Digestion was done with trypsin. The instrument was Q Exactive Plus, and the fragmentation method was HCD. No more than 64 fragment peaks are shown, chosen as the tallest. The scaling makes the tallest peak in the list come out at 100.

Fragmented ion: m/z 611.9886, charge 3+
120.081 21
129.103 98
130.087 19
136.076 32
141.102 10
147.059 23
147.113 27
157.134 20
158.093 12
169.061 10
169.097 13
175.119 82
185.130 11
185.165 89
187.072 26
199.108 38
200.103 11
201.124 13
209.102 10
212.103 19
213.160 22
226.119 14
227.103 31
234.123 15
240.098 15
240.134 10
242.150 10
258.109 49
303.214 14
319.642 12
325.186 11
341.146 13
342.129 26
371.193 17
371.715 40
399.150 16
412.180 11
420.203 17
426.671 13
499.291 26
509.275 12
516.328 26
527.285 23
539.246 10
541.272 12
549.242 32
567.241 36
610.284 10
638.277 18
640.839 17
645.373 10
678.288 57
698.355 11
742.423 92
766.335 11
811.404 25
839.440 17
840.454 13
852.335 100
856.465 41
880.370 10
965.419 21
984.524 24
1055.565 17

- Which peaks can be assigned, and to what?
    175.119 y1+ +R
  303.214 y2+ +K
  516.328 y4+ +NV
  645.373 y5+ +E
  742.423 y6+ +P
  371.715 y6++
  856.465 y7+ +N
  984.524 y8+ +Q
  1055.565 y9+ +A
  640.839 y12++ +GPA
  698.355 y13++ +D
  811.404 y15++ +PE
  541.272 y15+++
  213.160 b2+ +VI
  158.093 y1-NH3+
  839.440 y7-NH3+
  185.165 a2+
  226.119 internal GPA
  240.134 internal PAA
  341.146 internal NPE
  342.129 internal PED
  399.150 internal PEDG
  567.241 internal PEDGPA

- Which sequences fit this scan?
  VIPEDGPAAQNPENVKR
ID confidence: confident, 99%